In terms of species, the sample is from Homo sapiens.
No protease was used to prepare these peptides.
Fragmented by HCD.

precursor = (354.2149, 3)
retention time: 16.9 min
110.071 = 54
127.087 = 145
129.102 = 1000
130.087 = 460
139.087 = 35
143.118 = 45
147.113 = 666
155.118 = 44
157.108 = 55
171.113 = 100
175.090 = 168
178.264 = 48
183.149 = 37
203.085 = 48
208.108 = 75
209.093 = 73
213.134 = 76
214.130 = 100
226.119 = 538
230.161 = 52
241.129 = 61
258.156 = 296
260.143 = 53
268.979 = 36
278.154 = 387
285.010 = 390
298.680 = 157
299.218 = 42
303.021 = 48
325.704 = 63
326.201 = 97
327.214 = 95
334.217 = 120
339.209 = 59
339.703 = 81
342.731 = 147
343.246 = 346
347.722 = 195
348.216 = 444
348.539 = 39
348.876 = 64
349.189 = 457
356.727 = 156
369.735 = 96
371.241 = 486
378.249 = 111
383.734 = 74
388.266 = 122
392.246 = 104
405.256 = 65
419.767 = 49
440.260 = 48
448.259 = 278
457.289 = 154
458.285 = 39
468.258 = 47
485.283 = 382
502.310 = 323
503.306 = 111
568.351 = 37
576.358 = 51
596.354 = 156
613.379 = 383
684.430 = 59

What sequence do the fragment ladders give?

Precursor record: m/z 354.2149 | charge 3+ | neutral mass 1059.623 Da.

y ladder from the C-terminus, baseline water + proton = 19.018:
y1 147.113: +128.095 = K
y2 278.154: +131.041 = M
y3 349.189: +71.035 = A
y4 448.259: +99.070 = V
y5 576.358: +128.099 = K
From the end of the y ladder to the whole peptide (MH+): 484.27 = a gap, not read here

b ladder, starting at 1.007 for a proton, read from the N-terminus:
b2 258.156: +257.149 = perhaps E + K, or R + T (order unknown)
b3 371.241: +113.085 = L/I
b4 485.283: +114.042 = N
b5 613.379: +128.096 = K

That gives [257.149 Da]LNKVAMK; these steps do not settle the rest. L is written for L/I.

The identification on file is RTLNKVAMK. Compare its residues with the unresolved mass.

257.149 = RT (calculated 257.149)
Total: 1059.622 Da calculated, 1059.623 Da from the precursor.

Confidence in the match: 99%
Fragment matches:
147.113 → y(1)
278.154 → y(2)
349.189 → y(3)
448.259 → y(4)
576.358 → y(5)
258.156 → b(2)
371.241 → b(3)
485.283 → b(4)
613.379 → b(5)
356.727 → b(6)++
392.246 → b(7)++
129.102 → y(1)-H2O
130.087 → y(1)-NH3
260.143 → y(2)-H2O
241.129 → b(2)-NH3
468.258 → b(4)-NH3
596.354 → b(5)-NH3
298.680 → b(5)-NH3++
347.722 → b(6)-H2O++
383.734 → b(7)-NH3++
230.161 → a(2)
343.246 → a(3)
457.289 → a(4)
348.539 → precursor-NH3+++
143.118 → VA-CO internal
171.113 → VA internal
175.090 → AM-CO internal
203.085 → AM internal